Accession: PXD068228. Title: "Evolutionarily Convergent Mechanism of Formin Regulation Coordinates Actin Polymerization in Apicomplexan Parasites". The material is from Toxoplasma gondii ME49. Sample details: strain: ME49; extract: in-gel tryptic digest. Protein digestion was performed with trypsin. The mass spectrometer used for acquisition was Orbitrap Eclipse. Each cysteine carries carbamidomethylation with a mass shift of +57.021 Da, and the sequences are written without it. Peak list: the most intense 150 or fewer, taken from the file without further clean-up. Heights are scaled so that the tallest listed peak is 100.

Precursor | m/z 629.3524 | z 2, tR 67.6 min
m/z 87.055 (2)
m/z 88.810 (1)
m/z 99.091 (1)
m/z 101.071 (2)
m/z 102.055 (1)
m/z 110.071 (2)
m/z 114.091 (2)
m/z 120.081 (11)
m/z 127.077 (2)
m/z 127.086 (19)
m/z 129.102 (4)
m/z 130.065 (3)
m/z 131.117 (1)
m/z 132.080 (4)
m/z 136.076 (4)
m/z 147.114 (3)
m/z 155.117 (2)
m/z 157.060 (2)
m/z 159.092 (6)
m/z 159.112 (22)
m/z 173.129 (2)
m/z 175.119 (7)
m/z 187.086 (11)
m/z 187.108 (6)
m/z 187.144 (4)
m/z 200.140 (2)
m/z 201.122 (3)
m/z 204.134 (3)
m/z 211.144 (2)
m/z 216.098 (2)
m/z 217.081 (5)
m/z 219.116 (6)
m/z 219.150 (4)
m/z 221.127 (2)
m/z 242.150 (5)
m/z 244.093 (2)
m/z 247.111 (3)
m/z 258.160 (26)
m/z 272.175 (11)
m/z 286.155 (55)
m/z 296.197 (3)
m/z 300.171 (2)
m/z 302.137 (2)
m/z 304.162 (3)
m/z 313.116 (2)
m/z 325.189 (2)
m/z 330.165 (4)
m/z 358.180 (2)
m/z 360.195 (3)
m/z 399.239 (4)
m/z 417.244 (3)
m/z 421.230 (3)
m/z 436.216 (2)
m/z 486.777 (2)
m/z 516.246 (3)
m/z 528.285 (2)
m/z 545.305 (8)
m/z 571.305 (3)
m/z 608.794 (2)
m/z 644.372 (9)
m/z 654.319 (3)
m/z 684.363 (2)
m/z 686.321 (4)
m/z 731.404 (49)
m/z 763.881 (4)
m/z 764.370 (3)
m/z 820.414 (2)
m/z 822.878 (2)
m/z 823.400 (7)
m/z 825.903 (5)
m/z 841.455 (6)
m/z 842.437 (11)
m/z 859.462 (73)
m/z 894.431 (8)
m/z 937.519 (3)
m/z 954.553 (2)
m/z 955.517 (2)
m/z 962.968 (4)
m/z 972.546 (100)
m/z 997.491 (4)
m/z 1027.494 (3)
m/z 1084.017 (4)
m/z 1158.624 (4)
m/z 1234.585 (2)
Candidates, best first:
1) VWIQSVQLER (0.99)
Modified residues: none; Chemical formula: C57H92N16O16; Calculated monoisotopic mass: 1256.6877 Da; Precursor error: +2.0 ppm; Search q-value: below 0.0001; Organism: Toxoplasma gondii; Observed mass: 1256.690 Da; Order not fixed by the main ion series: none
Ions assigned: 175.119: y(1) +R, 304.162: y(2) +E, 417.244: y(3) +L, 545.305: y(4) +Q, 644.372: y(5) +V, 731.404: y(6) +S, 859.462: y(7) +Q, 972.546: y(8) +I, 486.777: y(8)²⁺, 1158.624: y(9) +W, 286.155: b(2) +VW, 399.239: b(3) +I, 841.455: b(7), 842.437: y(7)-NH3, 421.230: y(7)-H2O²⁺, 955.517: y(8)-NH3, 571.305: y(9)-NH3²⁺, 937.519: b(8)-NH3, 258.160: a(2), 159.112: int(SV-CO), 187.108: int(SV), 216.098: int(QS), 242.150: int(IQ), 272.175: int(WI-CO), 300.171: int(WI), 101.071: immonium Q, 102.055: immonium E, 159.092: immonium W